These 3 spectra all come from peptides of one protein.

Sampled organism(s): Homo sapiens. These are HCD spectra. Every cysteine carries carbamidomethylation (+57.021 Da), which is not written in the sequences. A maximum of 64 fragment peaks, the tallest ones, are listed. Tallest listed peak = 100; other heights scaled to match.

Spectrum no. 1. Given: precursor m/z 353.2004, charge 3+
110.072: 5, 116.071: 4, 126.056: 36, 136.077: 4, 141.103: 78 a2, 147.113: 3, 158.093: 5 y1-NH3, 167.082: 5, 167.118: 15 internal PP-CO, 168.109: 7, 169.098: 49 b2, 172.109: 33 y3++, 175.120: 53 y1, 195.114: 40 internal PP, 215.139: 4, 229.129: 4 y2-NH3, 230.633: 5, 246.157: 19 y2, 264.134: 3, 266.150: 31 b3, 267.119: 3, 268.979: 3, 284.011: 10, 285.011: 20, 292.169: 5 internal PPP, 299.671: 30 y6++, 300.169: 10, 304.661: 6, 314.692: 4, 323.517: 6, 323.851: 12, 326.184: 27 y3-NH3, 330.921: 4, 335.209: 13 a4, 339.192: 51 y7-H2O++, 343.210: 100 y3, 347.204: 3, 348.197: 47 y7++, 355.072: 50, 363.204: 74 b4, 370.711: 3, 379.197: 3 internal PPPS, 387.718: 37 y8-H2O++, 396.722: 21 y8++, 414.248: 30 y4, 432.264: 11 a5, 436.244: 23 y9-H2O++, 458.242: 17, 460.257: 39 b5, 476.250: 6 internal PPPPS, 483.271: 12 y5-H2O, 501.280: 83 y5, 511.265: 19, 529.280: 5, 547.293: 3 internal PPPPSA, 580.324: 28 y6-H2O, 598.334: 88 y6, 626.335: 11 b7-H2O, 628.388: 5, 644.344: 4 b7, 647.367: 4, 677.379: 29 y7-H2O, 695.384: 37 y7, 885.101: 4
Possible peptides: {"APPPPPSAPAR": "near certain"}

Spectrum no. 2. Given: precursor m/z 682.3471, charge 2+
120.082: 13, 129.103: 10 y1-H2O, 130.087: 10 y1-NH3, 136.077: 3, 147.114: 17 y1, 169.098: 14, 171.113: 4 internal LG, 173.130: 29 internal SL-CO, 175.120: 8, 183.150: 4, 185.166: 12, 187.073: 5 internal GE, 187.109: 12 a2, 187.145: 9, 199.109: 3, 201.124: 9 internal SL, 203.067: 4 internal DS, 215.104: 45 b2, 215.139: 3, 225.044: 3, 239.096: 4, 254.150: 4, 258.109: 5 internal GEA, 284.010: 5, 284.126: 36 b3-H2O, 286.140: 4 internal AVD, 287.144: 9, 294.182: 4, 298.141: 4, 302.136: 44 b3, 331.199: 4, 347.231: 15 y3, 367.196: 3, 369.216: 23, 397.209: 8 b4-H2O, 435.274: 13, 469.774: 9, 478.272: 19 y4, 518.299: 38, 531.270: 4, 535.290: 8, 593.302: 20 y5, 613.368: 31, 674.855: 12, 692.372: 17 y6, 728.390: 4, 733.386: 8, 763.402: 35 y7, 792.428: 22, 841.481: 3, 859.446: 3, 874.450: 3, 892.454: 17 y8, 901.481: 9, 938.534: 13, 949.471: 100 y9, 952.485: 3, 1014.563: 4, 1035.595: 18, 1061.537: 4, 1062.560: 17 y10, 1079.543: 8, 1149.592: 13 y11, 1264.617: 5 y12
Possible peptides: {"VDSLGEAVDMSIK": "near certain"}

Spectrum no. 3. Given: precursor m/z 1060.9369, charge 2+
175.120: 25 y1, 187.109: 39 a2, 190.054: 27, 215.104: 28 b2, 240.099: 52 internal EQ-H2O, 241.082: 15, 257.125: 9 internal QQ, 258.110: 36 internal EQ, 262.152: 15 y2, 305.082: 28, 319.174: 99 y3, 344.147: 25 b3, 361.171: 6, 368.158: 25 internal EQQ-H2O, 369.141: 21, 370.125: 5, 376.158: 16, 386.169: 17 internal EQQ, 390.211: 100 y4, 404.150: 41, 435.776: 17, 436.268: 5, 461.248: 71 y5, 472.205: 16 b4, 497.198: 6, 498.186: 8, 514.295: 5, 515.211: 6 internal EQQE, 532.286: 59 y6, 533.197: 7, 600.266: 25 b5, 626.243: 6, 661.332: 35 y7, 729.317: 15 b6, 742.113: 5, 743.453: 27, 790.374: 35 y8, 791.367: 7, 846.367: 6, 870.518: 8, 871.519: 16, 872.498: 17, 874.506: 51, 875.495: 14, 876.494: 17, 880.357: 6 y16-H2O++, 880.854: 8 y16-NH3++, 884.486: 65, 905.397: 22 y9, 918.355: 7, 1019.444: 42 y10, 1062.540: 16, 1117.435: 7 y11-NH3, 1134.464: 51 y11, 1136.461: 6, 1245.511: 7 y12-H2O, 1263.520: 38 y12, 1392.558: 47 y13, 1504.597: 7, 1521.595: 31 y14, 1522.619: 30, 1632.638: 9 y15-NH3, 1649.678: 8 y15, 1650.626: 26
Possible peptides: {"DVEQQEEEDNDEEAAAGSR": "near certain"}

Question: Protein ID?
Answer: BLOC-1-related complex subunit 6 (BORCS6, Q96GS4).

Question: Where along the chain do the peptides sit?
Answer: DVEQQEEEDNDEEAAAGSR (136-154), APPPPPSAPAR (230-240), VDSLGEAVDMSIK (304-316).

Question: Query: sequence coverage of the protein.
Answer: 43 of its 357 residues (12%).